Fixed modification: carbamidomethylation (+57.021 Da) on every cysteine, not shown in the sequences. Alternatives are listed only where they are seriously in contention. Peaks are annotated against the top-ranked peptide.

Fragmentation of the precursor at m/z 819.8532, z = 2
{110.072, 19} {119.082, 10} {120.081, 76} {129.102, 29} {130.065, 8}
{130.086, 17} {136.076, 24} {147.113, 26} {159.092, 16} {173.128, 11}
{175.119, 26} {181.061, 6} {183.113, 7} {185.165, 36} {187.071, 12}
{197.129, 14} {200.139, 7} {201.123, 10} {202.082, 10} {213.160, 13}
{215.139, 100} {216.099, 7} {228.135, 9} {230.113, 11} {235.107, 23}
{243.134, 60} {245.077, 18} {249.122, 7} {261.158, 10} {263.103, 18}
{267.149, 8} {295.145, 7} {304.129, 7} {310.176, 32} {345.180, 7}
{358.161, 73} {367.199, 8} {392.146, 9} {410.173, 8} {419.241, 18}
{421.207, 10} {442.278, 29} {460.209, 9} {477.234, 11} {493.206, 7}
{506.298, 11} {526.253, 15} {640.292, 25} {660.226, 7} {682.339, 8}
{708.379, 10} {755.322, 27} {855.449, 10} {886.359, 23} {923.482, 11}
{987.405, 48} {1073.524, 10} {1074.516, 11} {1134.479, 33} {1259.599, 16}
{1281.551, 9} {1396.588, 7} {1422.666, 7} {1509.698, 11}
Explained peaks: [(147.113, "y1 +K"), (310.176, "y2 +Y"), (526.253, "y4 +SE"), (640.292, "y5 +N"), (755.322, "y6 +D"), (886.359, "y7 +M"), (987.405, "y8 +T"), (1134.479, "y9 +F"), (1281.551, "y10 +F"), (1396.588, "y11 +D"), (243.134, "b2 +LE"), (358.161, "b3 +D"), (129.102, "y1-18"), (130.086, "y1-17"), (421.207, "y3-18"), (215.139, "a2"), (202.082, "internal NS"), (235.107, "internal DF-28"), (245.077, "internal ED"), (249.122, "internal FT"), (263.103, "internal DF"), (267.149, "internal FF-28"), (295.145, "internal FF"), (392.146, "internal EDF"), (410.173, "internal DFF"), (120.081, "imm. F"), (136.076, "imm. Y")]
Candidate sequences:
1) LEDFFTMDNSEYK - almost certain
Modified residues: none
Formula: C73H103N15O26S
Calculated monoisotopic mass: 1637.6919 Da
Precursor error: -0.1 ppm
Cleavages seen: 10 of 12
Order not fixed by the main ion series: L1-E2, S10-E11

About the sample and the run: The study's record names Spodoptera frugiperda and Trichoplusia ni. Conditions of this sample: strain: Sf21; material: cells; extract: tryptic peptides, high pH reversed-phase prefractionated; method: MaxQuant Andromeda peak list, HCD FTMS. Protein cleavage by trypsin. Charge deconvolution was applied to those fragments whose charge was readable.